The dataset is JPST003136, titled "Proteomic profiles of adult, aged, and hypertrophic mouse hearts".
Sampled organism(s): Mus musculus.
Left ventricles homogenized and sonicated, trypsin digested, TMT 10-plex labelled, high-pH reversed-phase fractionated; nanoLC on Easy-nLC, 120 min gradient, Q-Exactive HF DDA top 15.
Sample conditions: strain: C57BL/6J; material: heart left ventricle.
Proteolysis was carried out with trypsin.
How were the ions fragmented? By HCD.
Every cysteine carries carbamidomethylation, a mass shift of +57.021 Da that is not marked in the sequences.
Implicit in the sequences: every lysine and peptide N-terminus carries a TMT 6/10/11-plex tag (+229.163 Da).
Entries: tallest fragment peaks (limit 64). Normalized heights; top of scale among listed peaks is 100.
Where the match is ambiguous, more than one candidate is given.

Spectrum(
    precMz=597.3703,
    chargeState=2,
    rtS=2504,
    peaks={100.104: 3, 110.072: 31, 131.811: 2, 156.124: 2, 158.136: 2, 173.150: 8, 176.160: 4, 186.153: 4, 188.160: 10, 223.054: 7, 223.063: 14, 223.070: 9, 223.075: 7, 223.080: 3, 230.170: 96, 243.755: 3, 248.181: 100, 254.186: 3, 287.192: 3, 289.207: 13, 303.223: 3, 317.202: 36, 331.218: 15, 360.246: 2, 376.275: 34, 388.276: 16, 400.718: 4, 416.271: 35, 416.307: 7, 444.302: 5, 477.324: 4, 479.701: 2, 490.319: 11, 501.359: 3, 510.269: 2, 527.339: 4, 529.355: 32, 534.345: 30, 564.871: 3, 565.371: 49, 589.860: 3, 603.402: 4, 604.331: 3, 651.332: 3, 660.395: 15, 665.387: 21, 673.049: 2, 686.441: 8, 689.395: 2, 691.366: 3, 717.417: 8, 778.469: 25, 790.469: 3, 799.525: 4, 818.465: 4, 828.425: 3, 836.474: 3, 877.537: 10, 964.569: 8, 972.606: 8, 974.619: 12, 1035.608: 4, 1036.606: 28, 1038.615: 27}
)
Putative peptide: SVLMGTK [firm, 99%]
Mods: only the fixed ones
Matched intensity: 46%
Cleavages seen: 6 of 6
Protein: Perilipin-4 (Plin4, O88492)
Measured neutral mass: 1192.726 Da
Annotation: tag ion = 230.170, b(1) = 317.202, b(2) = 416.271, y(1) = 376.275, b(3) = 529.355, y(3) = 534.345, y(5) = 778.469, y(4) = 665.387, a(2) = 388.276, b(4) = 660.395, a(1) = 289.207, y(6) = 877.537, b(5) = 717.417, y(2) = 477.324, b(6) = 818.465, a(3) = 501.359, a(6) = 790.469